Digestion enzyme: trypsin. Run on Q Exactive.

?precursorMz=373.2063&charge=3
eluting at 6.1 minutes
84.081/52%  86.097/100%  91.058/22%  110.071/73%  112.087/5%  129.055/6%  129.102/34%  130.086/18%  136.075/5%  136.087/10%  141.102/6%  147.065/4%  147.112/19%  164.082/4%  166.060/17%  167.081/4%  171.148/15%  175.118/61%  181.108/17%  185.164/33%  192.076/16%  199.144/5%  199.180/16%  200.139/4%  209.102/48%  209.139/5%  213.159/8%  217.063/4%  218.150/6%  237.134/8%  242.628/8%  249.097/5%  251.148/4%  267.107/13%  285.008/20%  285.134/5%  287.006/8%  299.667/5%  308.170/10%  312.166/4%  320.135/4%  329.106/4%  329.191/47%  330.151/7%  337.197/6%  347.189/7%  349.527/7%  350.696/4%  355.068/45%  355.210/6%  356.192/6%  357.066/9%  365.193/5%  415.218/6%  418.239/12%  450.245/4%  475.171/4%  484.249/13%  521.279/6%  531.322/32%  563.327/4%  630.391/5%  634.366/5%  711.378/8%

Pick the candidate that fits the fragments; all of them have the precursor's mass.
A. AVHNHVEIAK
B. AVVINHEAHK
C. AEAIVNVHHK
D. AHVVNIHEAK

D, which is AHVVNIHEAK.

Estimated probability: 0.99
Explained peaks: {"y1": 147.112, "y2": 218.150, "y3": 347.189, "y4": 484.249, "y4^2": 242.628, "y6": 711.378, "y6^2": 356.192, "y9^3": 349.527, "b2": 209.102, "b3": 308.170, "b5": 521.279, "b6": 634.366, "y1-18": 129.102, "y1-17": 130.086, "y2-18": 200.139, "a2": 181.108, "int NIH": 365.193, "int HVVN": 450.245, "immonium K-17": 84.081, "immonium L/I": 86.097, "immonium H": 110.071}